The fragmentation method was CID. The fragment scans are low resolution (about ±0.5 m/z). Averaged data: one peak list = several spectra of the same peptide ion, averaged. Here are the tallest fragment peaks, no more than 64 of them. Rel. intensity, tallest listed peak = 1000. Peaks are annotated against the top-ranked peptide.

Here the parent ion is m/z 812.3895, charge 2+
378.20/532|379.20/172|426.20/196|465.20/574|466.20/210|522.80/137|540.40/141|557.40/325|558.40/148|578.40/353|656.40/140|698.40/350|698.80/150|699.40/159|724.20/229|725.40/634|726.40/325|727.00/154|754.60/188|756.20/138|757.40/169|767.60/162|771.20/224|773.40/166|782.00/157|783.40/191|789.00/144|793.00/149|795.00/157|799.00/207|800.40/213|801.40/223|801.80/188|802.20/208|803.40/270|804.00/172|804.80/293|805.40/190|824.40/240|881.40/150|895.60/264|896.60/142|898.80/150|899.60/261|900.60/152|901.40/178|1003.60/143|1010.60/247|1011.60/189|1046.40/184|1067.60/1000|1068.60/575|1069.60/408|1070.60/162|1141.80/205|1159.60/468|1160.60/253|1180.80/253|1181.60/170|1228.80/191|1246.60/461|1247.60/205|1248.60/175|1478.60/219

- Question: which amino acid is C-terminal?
  Lysine (K)

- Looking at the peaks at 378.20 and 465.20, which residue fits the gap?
  The spacing of 87.00 matches serine (S), whose residue mass is 87.03.

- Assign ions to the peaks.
  378.20 (y3 +C[Carbamidomethyl]AK), 465.20 (y4 +S), 578.40 (y5 +I), 725.40 (y6 +M[Oxidation]), 824.40 (y7 +V), 895.60 (y8 +A), 1010.60 (y9 +D), 1067.60 (y10 +G), 1180.80 (y11 +I), 698.40 (y13²⁺ +SQ), 557.40 (b5), 800.40 (b8 +GDA), 899.60 (b9 +V), 1046.40 (b10 +M[Oxidation]), 1159.60 (b11 +I), 1246.60 (b12 +S), 426.20 (b4-H2O), 540.40 (b5-NH3), 783.40 (b8-NH3), 881.40 (b9-H2O), 1228.80 (b12-H2O), 803.40 (precursor-H2O²⁺), 379.20 (y3 13C), 466.20 (y4 13C), 558.40 (b5 13C), 726.40 (y6 13C), 896.60 (y8 13C), 900.60 (b9 13C), 1011.60 (y9 13C), 1068.60 (y10 13C), 1160.60 (b11 13C), 1247.60 (b12 13C)

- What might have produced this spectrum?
  DLSQIGDAVM[Oxidation]ISC[Carbamidomethyl]AK
Certainty: 0.99